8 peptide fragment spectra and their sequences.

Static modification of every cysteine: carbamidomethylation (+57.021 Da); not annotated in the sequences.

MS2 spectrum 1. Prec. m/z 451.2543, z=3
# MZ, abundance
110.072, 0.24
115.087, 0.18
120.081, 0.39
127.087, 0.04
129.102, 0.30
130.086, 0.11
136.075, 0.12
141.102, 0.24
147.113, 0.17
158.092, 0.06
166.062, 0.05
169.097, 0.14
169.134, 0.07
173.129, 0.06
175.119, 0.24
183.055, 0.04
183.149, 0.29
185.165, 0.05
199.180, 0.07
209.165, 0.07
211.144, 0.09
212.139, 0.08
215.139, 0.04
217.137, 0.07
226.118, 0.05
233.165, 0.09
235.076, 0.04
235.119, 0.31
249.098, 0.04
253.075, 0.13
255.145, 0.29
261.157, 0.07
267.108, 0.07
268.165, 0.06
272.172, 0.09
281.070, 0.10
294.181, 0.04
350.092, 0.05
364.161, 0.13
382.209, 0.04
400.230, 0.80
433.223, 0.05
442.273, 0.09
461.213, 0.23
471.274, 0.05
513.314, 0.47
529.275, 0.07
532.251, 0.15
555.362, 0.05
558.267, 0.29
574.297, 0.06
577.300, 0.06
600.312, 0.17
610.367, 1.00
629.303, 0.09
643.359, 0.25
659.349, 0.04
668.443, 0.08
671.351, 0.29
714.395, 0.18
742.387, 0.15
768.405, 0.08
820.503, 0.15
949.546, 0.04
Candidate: APPHEPLPLGAPR, 99%
Theoretical neutral mass: 1350.7408 Da
Error: +0.2 ppm
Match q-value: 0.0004
Identified fragments:
175.119 → y1 +R
272.172 → y2 +P
400.230 → y4 +GA
513.314 → y5 +L
610.367 → y6 +P
820.503 → y8 +PL
949.546 → y9 +E
169.097 → b2 +AP
532.251 → b5 +PHE
629.303 → b6 +P
742.387 → b7 +L
158.092 → y1-17
255.145 → y2-17
141.102 → a2
714.395 → a7
183.149 → internal PL-28
211.144 → internal PL
226.118 → internal GAP
235.119 → internal PH
249.098 → internal HE-18
267.108 → internal HE
268.165 → internal PLG
364.161 → internal PHE
461.213 → internal PPHE
558.267 → internal PPHEP
574.297 → internal PHEPL
671.351 → internal PPHEPL
110.072 → imm(H)

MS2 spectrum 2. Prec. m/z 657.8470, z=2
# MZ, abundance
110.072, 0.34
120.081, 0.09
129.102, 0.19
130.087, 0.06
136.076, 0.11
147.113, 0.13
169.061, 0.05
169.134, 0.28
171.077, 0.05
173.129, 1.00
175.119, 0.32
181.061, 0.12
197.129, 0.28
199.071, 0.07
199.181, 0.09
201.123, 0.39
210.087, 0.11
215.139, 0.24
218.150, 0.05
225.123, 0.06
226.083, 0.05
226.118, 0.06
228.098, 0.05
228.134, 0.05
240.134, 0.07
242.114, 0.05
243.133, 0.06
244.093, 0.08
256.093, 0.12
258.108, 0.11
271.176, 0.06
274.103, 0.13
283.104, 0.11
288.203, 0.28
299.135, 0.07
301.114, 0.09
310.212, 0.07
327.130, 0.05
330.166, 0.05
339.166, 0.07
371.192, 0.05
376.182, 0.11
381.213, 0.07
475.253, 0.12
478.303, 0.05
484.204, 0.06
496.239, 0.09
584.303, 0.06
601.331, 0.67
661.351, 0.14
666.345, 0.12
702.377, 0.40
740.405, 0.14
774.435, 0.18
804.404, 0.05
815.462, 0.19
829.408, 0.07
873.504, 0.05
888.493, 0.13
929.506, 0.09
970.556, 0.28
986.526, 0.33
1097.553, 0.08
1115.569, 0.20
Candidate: ESGAPVLSVVNDK, 99%
Theoretical neutral mass: 1313.6827 Da
Error: -2.5 ppm
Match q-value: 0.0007
Protein match: Cystathionine beta-synthase (LOC118275758, A0A9R0DQP8)
Protein positions: 909-921
Identified fragments:
147.113 → y1 +K
376.182 → y3 +ND
475.253 → y4 +V
661.351 → y6 +SV
774.435 → y7 +L
873.504 → y8 +V
970.556 → y9 +P
274.103 → b3 +ESG
129.102 → y1-18
130.087 → y1-17
199.071 → b2-18
256.093 → b3-18
327.130 → b4-18

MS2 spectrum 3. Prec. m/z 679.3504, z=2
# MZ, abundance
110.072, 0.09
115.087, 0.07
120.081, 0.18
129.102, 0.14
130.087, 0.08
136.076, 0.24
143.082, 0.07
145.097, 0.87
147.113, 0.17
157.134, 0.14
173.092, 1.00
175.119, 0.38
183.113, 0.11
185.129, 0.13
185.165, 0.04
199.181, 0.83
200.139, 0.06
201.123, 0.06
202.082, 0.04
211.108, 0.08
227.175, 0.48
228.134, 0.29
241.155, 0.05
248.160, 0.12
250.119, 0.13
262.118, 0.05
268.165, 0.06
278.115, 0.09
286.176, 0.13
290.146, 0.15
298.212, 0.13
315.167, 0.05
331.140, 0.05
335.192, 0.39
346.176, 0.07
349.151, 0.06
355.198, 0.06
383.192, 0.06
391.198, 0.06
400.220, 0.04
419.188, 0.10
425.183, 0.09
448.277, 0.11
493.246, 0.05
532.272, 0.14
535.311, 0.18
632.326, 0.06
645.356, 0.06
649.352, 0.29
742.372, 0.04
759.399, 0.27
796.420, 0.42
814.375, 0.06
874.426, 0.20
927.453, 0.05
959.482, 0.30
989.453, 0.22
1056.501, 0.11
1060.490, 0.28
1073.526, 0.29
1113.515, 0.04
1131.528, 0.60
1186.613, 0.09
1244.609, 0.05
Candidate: LLAADDNLLEDR, 99%
Theoretical neutral mass: 1356.6885 Da
Error: -1.7 ppm
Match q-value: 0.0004
Identified fragments:
175.119 → y1 +R
290.146 → y2 +D
419.188 → y3 +E
532.272 → y4 +L
645.356 → y5 +L
759.399 → y6 +N
874.426 → y7 +D
989.453 → y8 +D
1060.490 → y9 +A
1131.528 → y10 +A
1244.609 → y11 +L
227.175 → b2 +LL
298.212 → b3 +A
742.372 → y6-17
1113.515 → y10-18
199.181 → a2

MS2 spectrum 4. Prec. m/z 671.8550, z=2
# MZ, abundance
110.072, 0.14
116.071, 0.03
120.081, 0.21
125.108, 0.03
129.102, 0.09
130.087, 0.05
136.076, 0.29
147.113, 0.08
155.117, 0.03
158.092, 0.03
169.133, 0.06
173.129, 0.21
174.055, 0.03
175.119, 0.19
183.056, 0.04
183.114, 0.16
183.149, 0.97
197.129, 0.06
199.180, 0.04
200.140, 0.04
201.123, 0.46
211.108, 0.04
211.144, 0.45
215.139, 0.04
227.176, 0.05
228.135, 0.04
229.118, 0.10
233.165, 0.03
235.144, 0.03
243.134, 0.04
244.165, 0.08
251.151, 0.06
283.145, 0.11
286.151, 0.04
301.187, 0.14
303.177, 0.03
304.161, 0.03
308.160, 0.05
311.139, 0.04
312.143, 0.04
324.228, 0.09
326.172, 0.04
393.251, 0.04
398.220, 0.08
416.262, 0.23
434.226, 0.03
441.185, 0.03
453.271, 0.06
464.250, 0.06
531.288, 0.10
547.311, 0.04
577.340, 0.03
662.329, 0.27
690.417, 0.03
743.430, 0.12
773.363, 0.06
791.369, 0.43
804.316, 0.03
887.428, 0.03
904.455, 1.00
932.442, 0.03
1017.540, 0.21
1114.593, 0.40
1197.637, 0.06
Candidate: EVPILEMDLQR, 99%
Theoretical neutral mass: 1341.6962 Da
Error: -0.6 ppm
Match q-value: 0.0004
Identified fragments:
175.119 → y1 +R
303.177 → y2 +Q
416.262 → y3 +L
531.288 → y4 +D
662.329 → y5 +M
791.369 → y6 +E
904.455 → y7 +L
1017.540 → y8 +I
1114.593 → y9 +P
229.118 → b2 +EV
326.172 → b3 +P
158.092 → y1-17
286.151 → y2-17
773.363 → y6-18
887.428 → y7-17
211.108 → b2-18
308.160 → b3-18
201.123 → a2
169.133 → internal VP-28
183.149 → internal PI-28
197.129 → internal VP
199.180 → internal IL-28
211.144 → internal PI
215.139 → internal LE-28
227.176 → internal IL
243.134 → internal LE
324.228 → internal PIL
453.271 → internal PILE

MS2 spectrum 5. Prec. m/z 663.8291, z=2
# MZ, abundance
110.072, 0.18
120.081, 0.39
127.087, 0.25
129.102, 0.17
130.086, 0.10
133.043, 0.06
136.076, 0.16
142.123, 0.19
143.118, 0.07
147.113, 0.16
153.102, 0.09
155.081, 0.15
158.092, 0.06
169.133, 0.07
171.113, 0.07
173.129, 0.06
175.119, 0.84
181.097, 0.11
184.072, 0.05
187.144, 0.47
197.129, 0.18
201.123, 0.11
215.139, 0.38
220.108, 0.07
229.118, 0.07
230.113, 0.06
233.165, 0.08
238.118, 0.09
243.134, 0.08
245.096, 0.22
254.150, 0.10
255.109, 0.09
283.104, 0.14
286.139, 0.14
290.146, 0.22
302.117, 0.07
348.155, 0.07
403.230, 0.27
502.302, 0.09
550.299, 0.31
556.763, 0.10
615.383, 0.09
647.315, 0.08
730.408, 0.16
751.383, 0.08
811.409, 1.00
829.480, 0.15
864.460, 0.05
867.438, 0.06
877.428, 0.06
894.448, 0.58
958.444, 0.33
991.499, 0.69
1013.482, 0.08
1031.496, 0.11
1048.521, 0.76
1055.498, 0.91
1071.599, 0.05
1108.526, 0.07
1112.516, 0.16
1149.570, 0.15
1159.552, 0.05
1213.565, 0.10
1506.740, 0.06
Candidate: ITGPM(+15.99)FNFLDR, 99%
Theoretical neutral mass: 1325.6438 Da
Error: -0.1 ppm
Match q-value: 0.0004
Identified fragments:
175.119 → y1 +R
290.146 → y2 +D
403.230 → y3 +L
550.299 → y4 +F
811.409 → y6 +FN
958.444 → y7 +M(+15.99)
1055.498 → y8 +P
1112.516 → y9 +G
556.763 → y9^2
1213.565 → y10 +T
215.139 → b2 +IT
158.092 → y1-17
647.315 → y5-17
894.448 → y7-64
991.499 → y8-64
1048.521 → y9-64
1149.570 → y10-64
197.129 → b2-18
254.150 → b3-18
187.144 → a2
127.087 → internal GP-28
155.081 → internal GP
201.123 → internal LD-28
229.118 → internal LD
245.096 → internal PM(+15.99)
302.117 → internal GPM(+15.99)
120.081 → imm(F)

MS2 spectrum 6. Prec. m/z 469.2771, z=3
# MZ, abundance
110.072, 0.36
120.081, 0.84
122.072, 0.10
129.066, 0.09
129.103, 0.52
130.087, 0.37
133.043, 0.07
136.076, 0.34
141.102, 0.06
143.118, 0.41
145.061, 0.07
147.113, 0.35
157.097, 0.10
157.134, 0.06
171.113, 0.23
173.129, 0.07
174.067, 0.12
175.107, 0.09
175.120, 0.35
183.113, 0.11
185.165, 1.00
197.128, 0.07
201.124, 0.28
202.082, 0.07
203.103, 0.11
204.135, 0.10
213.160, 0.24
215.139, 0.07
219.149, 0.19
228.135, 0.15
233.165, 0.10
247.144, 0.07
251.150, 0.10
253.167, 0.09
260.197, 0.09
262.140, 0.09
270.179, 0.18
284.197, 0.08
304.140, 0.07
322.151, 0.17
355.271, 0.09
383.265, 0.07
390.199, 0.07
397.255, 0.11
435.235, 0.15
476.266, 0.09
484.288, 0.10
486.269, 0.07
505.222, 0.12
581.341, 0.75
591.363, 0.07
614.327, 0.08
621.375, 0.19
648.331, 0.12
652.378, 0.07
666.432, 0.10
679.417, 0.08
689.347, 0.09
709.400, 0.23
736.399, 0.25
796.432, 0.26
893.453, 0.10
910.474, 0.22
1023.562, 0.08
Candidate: LVGILNSGAPSHIK, 99%
Theoretical neutral mass: 1404.8089 Da
Error: +0.4 ppm
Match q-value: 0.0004
Identified fragments:
147.113 → y1 +K
260.197 → y2 +I
397.255 → y3 +H
484.288 → y4 +S
581.341 → y5 +P
652.378 → y6 +A
709.400 → y7 +G
796.432 → y8 +S
910.474 → y9 +N
1023.562 → y10 +L
213.160 → b2 +LV
270.179 → b3 +G
383.265 → b4 +I
129.103 → y1-18
130.087 → y1-17
893.453 → y9-17
679.417 → b7-18
185.165 → a2
355.271 → a4
129.066 → internal GA
143.118 → internal GI-28
145.061 → internal SG
157.097 → internal VG
171.113 → internal GI
202.082 → internal NS
228.135 → internal LN
251.150 → internal HI
284.197 → internal GIL
304.140 → internal PSH-18
322.151 → internal PSH
435.235 → internal PSHI
110.072 → imm(H)

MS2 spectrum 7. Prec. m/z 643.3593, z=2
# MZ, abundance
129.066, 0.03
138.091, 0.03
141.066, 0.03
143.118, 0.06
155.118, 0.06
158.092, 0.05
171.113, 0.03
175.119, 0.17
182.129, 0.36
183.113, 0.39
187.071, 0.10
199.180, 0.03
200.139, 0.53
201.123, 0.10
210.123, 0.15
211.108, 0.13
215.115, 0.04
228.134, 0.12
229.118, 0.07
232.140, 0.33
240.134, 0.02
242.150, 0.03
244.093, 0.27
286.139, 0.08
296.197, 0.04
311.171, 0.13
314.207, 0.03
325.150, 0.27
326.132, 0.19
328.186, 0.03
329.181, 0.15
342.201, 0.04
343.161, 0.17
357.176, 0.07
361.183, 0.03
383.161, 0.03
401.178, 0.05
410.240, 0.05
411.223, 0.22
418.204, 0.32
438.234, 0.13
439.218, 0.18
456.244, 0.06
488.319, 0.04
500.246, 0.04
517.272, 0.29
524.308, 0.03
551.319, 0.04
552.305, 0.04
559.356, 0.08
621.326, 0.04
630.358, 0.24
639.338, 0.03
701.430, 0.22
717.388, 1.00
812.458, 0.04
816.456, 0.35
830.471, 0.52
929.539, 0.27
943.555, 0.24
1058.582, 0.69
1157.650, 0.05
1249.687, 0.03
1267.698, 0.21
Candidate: QVDLLSLVGEGR, 99%
Theoretical neutral mass: 1284.7038 Da
Error: +0.2 ppm
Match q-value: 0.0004
Protein match: ubiquitinyl hydrolase 1 (LOC118269198, A0A2H1W3T0)
Protein positions: 391-402
Identified fragments:
175.119 → y1 +R
232.140 → y2 +G
361.183 → y3 +E
418.204 → y4 +G
517.272 → y5 +V
630.358 → y6 +L
717.388 → y7 +S
830.471 → y8 +L
943.555 → y9 +L
1058.582 → y10 +D
1157.650 → y11 +V
228.134 → b2 +QV
343.161 → b3 +D
456.244 → b4 +L
158.092 → y1-17
215.115 → y2-17
401.178 → y4-17
500.246 → y5-17
812.458 → y8-18
210.123 → b2-18
211.108 → b2-17
325.150 → b3-18
326.132 → b3-17
438.234 → b4-18
439.218 → b4-17
551.319 → b5-18
552.305 → b5-17
639.338 → b6-17
200.139 → a2
183.113 → internal LS-18
187.071 → internal GE
201.123 → internal LS
229.118 → internal DL
244.093 → internal GEG
286.139 → internal VGE
296.197 → internal LLS-18
314.207 → internal LLS
328.186 → internal VDL
342.201 → internal DLL

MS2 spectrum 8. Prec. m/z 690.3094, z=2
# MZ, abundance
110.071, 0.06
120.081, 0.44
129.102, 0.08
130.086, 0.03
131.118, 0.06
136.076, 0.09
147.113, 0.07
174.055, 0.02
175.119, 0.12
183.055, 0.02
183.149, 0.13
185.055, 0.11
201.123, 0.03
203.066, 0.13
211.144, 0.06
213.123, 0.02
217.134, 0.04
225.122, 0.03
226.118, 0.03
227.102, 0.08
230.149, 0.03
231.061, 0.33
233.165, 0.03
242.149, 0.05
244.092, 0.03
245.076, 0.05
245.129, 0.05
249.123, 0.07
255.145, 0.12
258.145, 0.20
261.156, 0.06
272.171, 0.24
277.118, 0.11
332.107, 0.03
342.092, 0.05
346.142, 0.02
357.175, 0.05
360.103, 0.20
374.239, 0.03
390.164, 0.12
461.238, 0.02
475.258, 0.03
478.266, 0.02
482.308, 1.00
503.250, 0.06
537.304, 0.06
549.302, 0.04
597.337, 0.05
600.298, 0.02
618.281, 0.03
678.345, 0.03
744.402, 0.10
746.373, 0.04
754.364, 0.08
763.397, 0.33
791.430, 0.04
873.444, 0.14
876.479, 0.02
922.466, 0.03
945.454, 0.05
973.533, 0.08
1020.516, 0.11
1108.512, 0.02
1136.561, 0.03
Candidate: DDEFEFDPIPR, 99%
Theoretical neutral mass: 1378.6041 Da
Error: +0.1 ppm
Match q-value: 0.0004
Protein match: 18S rRNA (pseudouridine-N1)-methyltransferase (LOC118262570, A0A2H1W0H8)
Protein positions: 11-21
Identified fragments:
175.119 → y1 +R
272.171 → y2 +P
482.308 → y4 +PI
597.337 → y5 +D
744.402 → y6 +F
873.444 → y7 +E
1020.516 → y8 +F
231.061 → b2 +DD
360.103 → b3 +E
255.145 → y2-17
342.092 → b3-18
203.066 → a2
332.107 → a3
183.149 → internal PI-28
211.144 → internal PI
245.076 → internal DE
249.123 → internal EF-28
277.118 → internal EF
120.081 → imm(F)

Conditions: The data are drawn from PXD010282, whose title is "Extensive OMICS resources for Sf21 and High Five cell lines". Organisms in this study: Spodoptera frugiperda and Trichoplusia ni. enzyme=trypsin. Where isotope peaks gave a fragment's charge, it was converted to its singly charged m/z.